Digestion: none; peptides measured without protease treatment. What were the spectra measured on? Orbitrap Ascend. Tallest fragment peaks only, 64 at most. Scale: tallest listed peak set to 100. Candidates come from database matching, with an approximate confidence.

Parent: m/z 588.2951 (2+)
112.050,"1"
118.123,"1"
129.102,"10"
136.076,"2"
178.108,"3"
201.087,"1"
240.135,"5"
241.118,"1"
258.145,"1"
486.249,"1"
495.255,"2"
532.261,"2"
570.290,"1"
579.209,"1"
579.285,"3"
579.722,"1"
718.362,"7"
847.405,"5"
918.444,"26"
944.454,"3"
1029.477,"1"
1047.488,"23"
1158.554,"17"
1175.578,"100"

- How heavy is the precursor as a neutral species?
  Neutral mass = 2 × (m/z − 1.00728) = 1174.576 Da.

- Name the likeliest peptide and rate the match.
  {"KEAESVRNGW": "99%"}

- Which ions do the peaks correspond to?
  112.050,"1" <n/a>
118.123,"1" <n/a>
129.102,"10" <n/a>
136.076,"2" <n/a>
178.108,"3" <n/a>
201.087,"1" <n/a>
240.135,"5" <b2-18>
241.118,"1" <b2-17>
258.145,"1" <b2>
486.249,"1" <b9(2+)>
495.255,"2" <n/a>
532.261,"2" <y4>
570.290,"1" <n/a>
579.209,"1" <n/a>
579.285,"3" <precursor-18(2+)>
579.722,"1" <n/a>
718.362,"7" <y6>
847.405,"5" <y7>
918.444,"26" <y8>
944.454,"3" <n/a>
1029.477,"1" <y9-18>
1047.488,"23" <y9>
1158.554,"17" <n/a>
1175.578,"100" <precursor>

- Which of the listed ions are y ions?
  y4, y6, y7, y8 and y9.

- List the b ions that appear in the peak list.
  b2 and b9.

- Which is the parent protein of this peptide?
  Utrophin (UTRN, P46939), residues 2708 to 2717.